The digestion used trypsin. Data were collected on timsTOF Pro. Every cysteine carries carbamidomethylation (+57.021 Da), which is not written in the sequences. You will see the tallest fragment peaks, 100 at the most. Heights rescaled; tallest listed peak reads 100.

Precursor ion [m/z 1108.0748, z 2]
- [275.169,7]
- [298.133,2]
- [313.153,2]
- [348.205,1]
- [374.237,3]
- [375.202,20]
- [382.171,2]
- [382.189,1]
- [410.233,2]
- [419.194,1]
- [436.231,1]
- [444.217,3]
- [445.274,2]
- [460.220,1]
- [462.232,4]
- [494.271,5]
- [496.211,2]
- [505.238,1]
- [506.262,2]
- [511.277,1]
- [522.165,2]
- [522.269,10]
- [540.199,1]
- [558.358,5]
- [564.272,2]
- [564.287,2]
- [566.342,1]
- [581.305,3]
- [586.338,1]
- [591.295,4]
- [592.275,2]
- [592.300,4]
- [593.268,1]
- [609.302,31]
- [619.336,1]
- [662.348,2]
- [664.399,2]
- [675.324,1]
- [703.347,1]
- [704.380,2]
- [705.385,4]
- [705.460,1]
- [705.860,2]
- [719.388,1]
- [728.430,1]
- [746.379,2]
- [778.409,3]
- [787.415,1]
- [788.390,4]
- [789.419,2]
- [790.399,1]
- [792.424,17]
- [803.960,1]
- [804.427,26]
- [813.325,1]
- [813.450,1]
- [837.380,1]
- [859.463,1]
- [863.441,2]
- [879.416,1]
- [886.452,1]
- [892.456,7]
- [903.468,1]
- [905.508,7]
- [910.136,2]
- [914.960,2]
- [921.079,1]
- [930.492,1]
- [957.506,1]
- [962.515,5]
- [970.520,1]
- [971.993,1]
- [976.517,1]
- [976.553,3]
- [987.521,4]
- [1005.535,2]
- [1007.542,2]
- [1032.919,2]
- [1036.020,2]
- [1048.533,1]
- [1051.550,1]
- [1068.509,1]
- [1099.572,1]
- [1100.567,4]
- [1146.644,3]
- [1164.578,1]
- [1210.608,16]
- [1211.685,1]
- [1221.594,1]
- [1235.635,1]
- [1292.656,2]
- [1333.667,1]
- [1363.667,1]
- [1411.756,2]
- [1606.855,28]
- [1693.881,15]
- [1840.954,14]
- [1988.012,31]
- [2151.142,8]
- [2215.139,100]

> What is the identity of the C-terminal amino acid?
Lysine [K].

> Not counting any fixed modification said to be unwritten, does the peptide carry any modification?
Yes. Reportable: oxidation on M11 and oxidation on M15.

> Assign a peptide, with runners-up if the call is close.
NIFFSPVSISM(ox)ALSM(ox)LAVGAK - 99%

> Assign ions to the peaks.
ion	m/z
y(3)	275.17
y(4)	374.24
b(3)	375.20
int. FFS	382.17
int. ISM(ox)A	419.19
y(5)	445.27
a(4)	494.27
b(4)-NH3	505.24
b(4)	522.27
y(6)	558.36
a(5)	581.31
b(5)-H2O	591.30
b(5)-NH3	592.28
b(5)	609.30
y(13)^2+	662.35
y(7)	705.39
y(14)^2+	705.86
y(8)-CH4SO	728.43
b(7)-H2O	787.42
b(7)-NH3	788.39
y(8)	792.42
b(8)	892.46
y(9)	905.51
y(10)	976.55
b(9)-H2O	987.52
b(9)	1005.54
p-NH3^2+	1099.57
y(12)	1210.61
b(11)-H2O	1221.59
y(16)	1606.86
y(17)	1693.88
y(18)	1840.95
y(19)	1988.01
p	2215.14

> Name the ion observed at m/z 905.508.
Identity of m/z 905.508: y(9) - the last 9 residues (LSMLAVGAK), charge 1+.

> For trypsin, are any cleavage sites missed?
Count: 0.